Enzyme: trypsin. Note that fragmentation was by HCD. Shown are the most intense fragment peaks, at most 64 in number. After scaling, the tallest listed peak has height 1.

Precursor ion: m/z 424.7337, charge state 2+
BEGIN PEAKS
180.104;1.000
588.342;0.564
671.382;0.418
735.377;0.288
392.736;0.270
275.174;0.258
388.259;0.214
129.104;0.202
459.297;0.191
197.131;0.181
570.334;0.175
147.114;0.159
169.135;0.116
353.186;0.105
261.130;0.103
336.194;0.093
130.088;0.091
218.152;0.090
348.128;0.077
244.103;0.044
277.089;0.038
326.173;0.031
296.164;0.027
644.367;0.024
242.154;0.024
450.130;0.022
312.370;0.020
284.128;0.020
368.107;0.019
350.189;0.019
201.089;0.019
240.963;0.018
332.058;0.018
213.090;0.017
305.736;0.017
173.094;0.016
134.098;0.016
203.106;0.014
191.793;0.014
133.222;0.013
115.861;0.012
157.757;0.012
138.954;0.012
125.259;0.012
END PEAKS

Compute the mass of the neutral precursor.
Mass (neutral) 847.453 Da, computed as (m/z − 1.00728) × 2.

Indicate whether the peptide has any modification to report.
Yes. What should be reported: oxidation on M2.

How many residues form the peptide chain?
Peptide length = 8 residues.

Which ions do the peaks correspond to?
147.114 y(1), 218.152 y(2), 275.174 y(3), 388.259 y(4), 459.297 y(5), 588.342 y(6), 735.377 y(7), 261.130 b(2), 129.104 y(1)-18, 130.088 y(1)-17, 570.334 y(6)-18, 671.382 y(7)-64, 197.131 b(2)-64, 326.173 b(3)-64, 392.736 precursor-64^2, 173.094 int EA-28, 201.089 int EA, 242.154 int ALG, 277.089 int M(ox)E, 348.128 int M(ox)EA

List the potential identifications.
LM(ox)EALGAK
Conf.: 0.99

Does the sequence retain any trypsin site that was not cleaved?
There are none.

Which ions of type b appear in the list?
b2.

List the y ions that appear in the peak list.
y1, y2, y3, y4, y5, y6 and y7.

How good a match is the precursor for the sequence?
m/z calculated: 424.7309. Resulting error: +6.5 ppm.